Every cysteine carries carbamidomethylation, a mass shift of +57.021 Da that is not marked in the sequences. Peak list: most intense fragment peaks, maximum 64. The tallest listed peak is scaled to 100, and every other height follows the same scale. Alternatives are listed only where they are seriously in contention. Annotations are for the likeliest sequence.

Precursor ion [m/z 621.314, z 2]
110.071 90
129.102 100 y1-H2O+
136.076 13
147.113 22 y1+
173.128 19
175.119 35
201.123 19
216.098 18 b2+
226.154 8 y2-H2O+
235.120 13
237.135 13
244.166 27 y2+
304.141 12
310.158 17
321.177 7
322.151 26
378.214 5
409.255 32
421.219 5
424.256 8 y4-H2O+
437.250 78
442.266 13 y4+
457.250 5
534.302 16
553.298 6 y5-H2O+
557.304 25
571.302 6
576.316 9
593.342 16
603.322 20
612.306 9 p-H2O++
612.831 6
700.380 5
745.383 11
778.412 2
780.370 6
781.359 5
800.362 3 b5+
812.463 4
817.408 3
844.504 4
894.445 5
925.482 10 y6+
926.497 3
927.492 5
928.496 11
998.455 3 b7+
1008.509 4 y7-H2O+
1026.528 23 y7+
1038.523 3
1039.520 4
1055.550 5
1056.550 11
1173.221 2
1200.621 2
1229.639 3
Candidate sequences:
#1 SQTK(bio)EPTPK	90%
Chemical formula: C53H88N14O18S
Calculated mass: 1240.6122 Da
Share of listed intensity explained: 30%
Bonds covered: 5 of 8
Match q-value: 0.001
From protein: DNA (cytosine-5)-methyltransferase 1 (DNMT1, P26358)
Location: 247-255
Taxon: Homo sapiens
Precursor neutral mass: 1240.613 Da

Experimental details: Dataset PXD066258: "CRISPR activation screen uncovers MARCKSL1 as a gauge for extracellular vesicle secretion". This sample is of Homo sapiens origin. Digestion enzyme: trypsin. The fragmentation method was HCD.